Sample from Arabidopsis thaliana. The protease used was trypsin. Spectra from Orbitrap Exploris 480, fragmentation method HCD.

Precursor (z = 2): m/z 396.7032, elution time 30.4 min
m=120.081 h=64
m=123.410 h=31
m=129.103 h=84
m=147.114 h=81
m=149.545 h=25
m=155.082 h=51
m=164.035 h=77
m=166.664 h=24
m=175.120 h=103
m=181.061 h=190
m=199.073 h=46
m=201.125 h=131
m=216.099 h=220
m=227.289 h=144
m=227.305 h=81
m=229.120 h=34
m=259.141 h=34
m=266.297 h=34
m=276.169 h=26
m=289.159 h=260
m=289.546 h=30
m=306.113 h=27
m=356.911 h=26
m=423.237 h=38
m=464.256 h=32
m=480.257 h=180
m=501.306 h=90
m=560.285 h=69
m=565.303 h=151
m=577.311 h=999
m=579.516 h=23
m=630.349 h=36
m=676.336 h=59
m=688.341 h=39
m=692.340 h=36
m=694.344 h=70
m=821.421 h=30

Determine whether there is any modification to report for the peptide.
None.

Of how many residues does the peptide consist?
7 residues.

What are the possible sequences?
- SQPGFTR - 0.99

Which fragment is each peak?
y5 577.311 | y5 2+ 289.159 | b2 216.099 | y4 480.257 | y1 175.120 | y5-NH3 560.285 | imm F 120.081 | internal-PG 155.082 | b2-NH3 199.073 | y6-NH3 688.341 | y3 423.237 | y2-NH3 259.141 | y2 276.169

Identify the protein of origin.
Protein CLMP1 (CLMP1, O48802), residues 120 to 126 (shared; other genes: 1).

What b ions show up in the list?
b2.

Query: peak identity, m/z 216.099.
It is b2 at m/z 216.099: the first 2 residues (SQ), charge 1+.